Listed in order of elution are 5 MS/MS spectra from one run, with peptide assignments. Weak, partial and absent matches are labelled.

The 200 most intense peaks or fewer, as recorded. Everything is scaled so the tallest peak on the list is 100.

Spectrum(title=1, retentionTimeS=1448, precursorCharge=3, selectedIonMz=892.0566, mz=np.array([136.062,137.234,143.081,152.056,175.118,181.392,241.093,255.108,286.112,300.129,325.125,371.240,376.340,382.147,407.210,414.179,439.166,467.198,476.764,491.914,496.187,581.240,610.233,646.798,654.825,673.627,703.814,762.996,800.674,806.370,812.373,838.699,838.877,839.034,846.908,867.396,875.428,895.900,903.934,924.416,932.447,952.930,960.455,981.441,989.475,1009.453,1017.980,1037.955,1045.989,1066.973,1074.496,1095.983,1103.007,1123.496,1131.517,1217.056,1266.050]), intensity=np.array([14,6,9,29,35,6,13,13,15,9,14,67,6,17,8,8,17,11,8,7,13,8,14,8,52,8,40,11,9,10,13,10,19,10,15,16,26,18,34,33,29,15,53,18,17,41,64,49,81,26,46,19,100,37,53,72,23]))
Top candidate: AAGGGGGGGGGGGGGGGGGGVGGGGAGGGAGGGRS[Phospho]PVR
Estimated probability: 0.90
Elemental formula: C98H161N44O43P
Matched intensity: 40%
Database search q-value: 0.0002
Protein match: Short stature homeobox protein 2 (SHOX2, O60902)
Order not shown by the fragments: G18-V21, G24-S35, P36-V37
Annotation:
- 143.081: b2
- 175.118: y1
- 371.240: y3
- 467.198: b8-H2O
- 476.764: y11-H3PO4^2
- 581.240: b10-H2O
- 646.798: y15^2
- 654.825: y17-H3PO4^2
- 703.814: y17^2
- 838.877: y21^2
- 846.908: y23-H3PO4^2
- 867.396: y22^2
- 875.428: y24-H3PO4^2
- 895.900: y23^2
- 903.934: y25-H3PO4^2
- 924.416: y24^2
- 932.447: y26-H3PO4^2
- 952.930: y25^2
- 981.441: y26^2
- 989.475: y28-H3PO4^2
- 1017.980: y29-H3PO4^2
- 1066.973: y29^2

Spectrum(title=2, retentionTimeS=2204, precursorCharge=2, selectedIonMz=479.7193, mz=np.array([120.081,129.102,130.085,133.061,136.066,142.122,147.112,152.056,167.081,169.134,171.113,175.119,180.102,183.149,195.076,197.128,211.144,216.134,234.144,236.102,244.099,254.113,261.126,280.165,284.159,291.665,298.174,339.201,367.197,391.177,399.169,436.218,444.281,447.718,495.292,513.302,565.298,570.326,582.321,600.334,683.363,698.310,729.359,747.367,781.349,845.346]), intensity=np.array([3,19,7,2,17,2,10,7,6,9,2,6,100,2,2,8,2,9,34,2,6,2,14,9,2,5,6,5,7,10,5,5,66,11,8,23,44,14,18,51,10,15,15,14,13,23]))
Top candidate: IM[Oxidation]SS[Phospho]PLSK
Estimated probability: 0.95
Elemental formula: C37H68N9O16PS
Matched intensity: 52%
Order not shown by the fragments: S3-S4, P5-L6
Annotation:
- 129.102: y1-H2O
- 130.085: y1-NH3
- 147.112: y1
- 183.149: PL-CO internal
- 197.128: b2-CH4SO
- 211.144: PL internal
- 216.134: y2-H2O
- 234.144: y2
- 261.126: b2
- 280.165: PLS-H2O internal
- 284.159: b3-CH4SO
- 298.174: PLS internal
- 444.281: y4
- 447.718: precursor-CH4SO^2
- 513.302: y5-H3PO4
- 600.334: y6-H3PO4
- 698.310: y6
- 747.367: y7-H3PO4
- 781.349: y7-CH4SO
- 845.346: y7

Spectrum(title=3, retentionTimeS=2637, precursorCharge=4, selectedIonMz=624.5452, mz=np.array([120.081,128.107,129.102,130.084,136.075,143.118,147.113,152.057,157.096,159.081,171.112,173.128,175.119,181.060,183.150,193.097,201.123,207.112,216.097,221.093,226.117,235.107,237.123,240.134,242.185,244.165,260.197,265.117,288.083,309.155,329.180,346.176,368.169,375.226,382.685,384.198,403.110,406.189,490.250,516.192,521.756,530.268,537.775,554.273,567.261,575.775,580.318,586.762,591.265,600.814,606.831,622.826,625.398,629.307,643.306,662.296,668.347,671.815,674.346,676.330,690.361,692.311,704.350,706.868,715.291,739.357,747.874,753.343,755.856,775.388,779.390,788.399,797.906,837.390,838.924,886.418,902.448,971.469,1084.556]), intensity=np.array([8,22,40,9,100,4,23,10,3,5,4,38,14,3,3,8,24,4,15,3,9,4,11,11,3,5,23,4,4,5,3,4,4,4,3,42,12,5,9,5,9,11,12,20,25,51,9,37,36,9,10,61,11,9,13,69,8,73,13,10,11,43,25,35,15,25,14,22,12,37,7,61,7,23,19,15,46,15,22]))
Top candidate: RGTS[Phospho]PRPPEGGLGYSQLGDDDLK
Estimated probability: 0.80
Competing matches: RGT[Phospho]SPRPPEGGLGYSQLGDDDLK - 0.20
Annotation for the first candidate:
- 129.102: y1-H2O
- 130.084: y1-NH3
- 136.075: imm Y
- 143.118: GL-CO internal
- 147.113: y1
- 171.112: GL internal
- 193.097: GY-CO internal
- 216.097: SQ internal
- 221.093: GY internal
- 242.185: y2-H2O
- 260.197: y2
- 288.083: GDD internal
- 329.180: SQL internal
- 368.169: b6^2
- 375.226: y3
- 384.198: b4-H3PO4
- 403.110: GDDD internal
- 490.250: y4
- 537.775: b11-H3PO4^2
- 586.762: b11^2
- 622.826: b13-H3PO4^2
- 643.306: b12^2
- 662.296: y6
- 671.815: b13^2
- 704.350: b14-H3PO4^2
- 747.874: b15-H3PO4^2
- 753.343: b14^2
- 775.388: y7
- 886.418: y8-NH3

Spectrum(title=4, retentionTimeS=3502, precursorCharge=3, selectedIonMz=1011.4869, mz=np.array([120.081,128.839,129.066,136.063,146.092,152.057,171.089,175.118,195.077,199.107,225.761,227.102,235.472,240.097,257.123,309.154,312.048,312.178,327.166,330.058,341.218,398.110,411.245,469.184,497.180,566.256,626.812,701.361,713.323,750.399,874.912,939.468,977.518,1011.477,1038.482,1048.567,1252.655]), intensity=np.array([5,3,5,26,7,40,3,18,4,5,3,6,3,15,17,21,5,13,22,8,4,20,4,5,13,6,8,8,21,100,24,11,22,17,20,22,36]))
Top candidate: QQPTQFINPETPGY[Phospho]VGFANLPNQVHR
Estimated probability: 0.60
Competing matches: QQPTQFINPET[Phospho]PGYVGFANLPNQVHR - 0.30
Protein match: Septin-2 (SEPTIN2, Q15019)
Annotation for the first candidate:
- 120.081: imm F
- 175.118: y1
- 199.107: PT internal
- 227.102: PE internal
- 240.097: b2-NH3
- 257.123: b2
- 309.154: QPT-H2O internal
- 312.178: y2
- 327.166: QPT internal
- 398.110: PGY[Phospho] internal
- 411.245: y3
- 497.180: PGY[Phospho]V internal
- 566.256: b5-NH3
- 701.361: PTQFIN internal
- 713.323: b6-NH3
- 750.399: y6
- 874.912: y15^2
- 939.468: b8-H2O
- 977.518: y8
- 1011.477: precursor^3
- 1038.482: y18^2
- 1048.567: y9
- 1252.655: y11

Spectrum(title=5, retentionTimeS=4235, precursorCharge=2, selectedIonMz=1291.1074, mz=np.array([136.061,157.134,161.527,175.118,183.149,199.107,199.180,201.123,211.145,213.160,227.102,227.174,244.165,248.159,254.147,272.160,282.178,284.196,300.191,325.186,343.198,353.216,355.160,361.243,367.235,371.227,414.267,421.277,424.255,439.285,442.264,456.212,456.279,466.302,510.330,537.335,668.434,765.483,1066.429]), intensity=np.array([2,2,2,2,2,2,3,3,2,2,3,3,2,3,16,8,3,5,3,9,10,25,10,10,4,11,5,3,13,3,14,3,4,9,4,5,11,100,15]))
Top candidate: ASLVALPEQTAS[Phospho]EEET[Phospho]PPPLLTK
Estimated probability: 0.50
Competing matches: ASLVALPEQT[Phospho]ASEEET[Phospho]PPPLLTK - 0.30; ASLVALPEQT[Phospho]AS[Phospho]EEETPPPLLTK - 0.10
Protein match: Apoptotic chromatin condensation inducer in the nucleus (ACIN1, Q9UKV3)
Annotation for the first candidate:
- 183.149: LP-CO internal
- 199.107: PE-CO internal
- 199.180: LL-CO internal
- 201.123: SL internal
- 211.145: LP internal
- 213.160: LV internal
- 227.102: PE internal
- 227.174: LL internal
- 244.165: a3
- 248.159: y2
- 254.147: b3-H2O
- 272.160: b3
- 282.178: ALP internal
- 284.196: LVA internal
- 300.191: SLV internal
- 353.216: b4-H2O
- 355.160: PEQ internal
- 361.243: y3
- 371.227: b4
- 414.267: a5
- 421.277: PPLL internal
- 424.255: b5-H2O
- 442.264: b5
- 537.335: b6-H2O
- 668.434: y6
- 765.483: y7

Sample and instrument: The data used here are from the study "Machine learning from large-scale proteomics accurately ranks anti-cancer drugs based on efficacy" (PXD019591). Species sampled: Homo sapiens. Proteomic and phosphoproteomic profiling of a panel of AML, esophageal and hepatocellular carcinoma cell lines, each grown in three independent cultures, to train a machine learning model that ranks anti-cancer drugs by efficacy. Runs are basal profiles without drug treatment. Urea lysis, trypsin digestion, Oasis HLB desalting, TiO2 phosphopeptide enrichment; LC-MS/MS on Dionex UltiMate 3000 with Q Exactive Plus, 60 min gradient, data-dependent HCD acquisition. The sample: material: cancer cell line. The enzyme used for digestion was trypsin. Data acquired on Q Exactive Plus.